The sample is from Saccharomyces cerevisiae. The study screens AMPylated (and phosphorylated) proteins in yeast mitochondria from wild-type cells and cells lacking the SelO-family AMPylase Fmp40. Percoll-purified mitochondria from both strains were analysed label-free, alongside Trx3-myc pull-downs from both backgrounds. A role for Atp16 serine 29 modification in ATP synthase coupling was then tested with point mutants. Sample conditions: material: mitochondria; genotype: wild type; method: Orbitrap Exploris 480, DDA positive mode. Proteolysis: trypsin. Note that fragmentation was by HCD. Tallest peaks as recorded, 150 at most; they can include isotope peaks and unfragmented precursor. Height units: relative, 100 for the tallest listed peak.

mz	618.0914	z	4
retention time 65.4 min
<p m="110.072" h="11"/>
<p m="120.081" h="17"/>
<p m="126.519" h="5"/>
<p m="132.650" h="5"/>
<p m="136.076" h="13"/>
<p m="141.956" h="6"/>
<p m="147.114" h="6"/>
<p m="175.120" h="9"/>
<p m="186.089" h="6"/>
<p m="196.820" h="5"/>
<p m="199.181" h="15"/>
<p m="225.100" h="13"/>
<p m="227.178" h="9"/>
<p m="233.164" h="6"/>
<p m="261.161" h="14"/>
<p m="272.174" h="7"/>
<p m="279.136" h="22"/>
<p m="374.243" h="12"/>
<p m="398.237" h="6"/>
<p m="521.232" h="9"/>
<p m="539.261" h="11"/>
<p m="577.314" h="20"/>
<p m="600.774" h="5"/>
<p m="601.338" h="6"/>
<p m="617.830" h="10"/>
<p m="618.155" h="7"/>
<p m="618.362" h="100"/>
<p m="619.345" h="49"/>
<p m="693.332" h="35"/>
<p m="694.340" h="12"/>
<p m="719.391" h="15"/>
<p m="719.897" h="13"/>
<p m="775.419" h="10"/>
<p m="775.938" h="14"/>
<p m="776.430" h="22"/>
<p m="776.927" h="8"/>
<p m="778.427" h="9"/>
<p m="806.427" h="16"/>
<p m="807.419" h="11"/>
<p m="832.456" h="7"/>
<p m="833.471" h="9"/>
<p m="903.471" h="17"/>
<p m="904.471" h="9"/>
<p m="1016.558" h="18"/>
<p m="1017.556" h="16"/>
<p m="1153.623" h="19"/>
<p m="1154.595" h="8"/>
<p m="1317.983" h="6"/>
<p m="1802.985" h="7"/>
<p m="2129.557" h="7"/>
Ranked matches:
  SHLGGSPGILINAVHLQNEFIPR | very strong
Error: +3.1 ppm
Intensity explained: 48%
Backbone bonds with an ion: 12 of 22
From protein: Altered inheritance of mitochondria protein 32 (AIM32, Q04689)
Protein positions: 108-130
Taxon: Saccharomyces cerevisiae
Neutral mass: 2468.336 Da
Order not shown by the fragments: S1-H2, L3-S6, P7-G8, N12-V14, N18-I21
Ions assigned: 175.120 [y(1)], 272.174 [y(2)], 775.419 [y(6)], 903.471 [y(7)], 1016.558 [y(8)], 1153.623 [y(9)], 577.314 [y(9)^2], 719.391 [y(12)^2], 775.938 [y(13)^2], 225.100 [b(2)], 539.261 [b(6)], 693.332 [b(8)], 806.427 [b(9)], 778.427 [a(9)], 186.089 [NA internal], 199.181 [IL-CO internal], 227.178 [IL internal], 261.161 [FI internal], 110.072 [immonium H], 120.081 [immonium F], 694.340 [b(8) iso1], 719.897 [y(12)^2 iso1], 904.471 [y(7) iso1], 1017.556 [y(8) iso1]